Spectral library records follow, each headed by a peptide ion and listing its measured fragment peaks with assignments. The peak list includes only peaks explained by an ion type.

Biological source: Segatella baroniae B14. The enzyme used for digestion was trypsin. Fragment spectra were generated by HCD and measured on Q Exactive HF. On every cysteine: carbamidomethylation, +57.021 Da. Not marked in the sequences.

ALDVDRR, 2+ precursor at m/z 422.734
72.081	66	imm(V)
86.097	85	imm(L/I)
112.087	21	imm(R-NH3)
157.134	100	a2
158.093	4	y1-NH3
175.119	64	y1
185.128	32	b2
187.108	6	int. DV-CO
201.123	9	int. LD-CO
215.103	4	int. DV
229.118	7	int. LD
272.136	8	int. DR
273.161	91	y4++
300.155	22	b3
313.209	8	y2-H2O
314.194	4	y2-NH3
322.161	4	y5-NH3++
330.129	5	int. DVD
330.675	18	y5++
331.219	34	y2
387.216	21	y6++
429.221	9	y3-NH3
514.249	5	b5
528.290	8	y4-NH3
642.337	6	y5-H2O
643.316	21	y5-NH3
660.339	5	y5
Probability correct: 98%

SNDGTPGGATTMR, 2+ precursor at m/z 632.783
159.076	1	int. GT
174.087	1	a2
175.119	4	y1
185.056	2	b2-NH3
202.082	9	b2
230.077	2	int. ND
256.093	2	int. DGT-H2O
274.104	3	int. DGT
299.099	1	b3-H2O
300.083	3	b3-NH3
317.109	5	b3
357.104	3	b4-NH3
374.131	2	b4
395.698	10	y8++
407.208	1	y3
437.218	1	y9-H2O++
457.169	5	b5-H2O
458.151	2	b5-NH3
465.729	2	y10-H2O++
475.180	3	b5
508.254	2	y4
623.779	1	parent-H2O++
636.311	4	y6
693.336	11	y7
772.375	2	y8-H2O
773.361	3	y8-NH3
790.388	100	y8
891.437	4	y9
930.442	1	y10-H2O
948.457	8	y10
1045.476	1	y11-H2O
1063.484	6	y11
Probability correct: 99%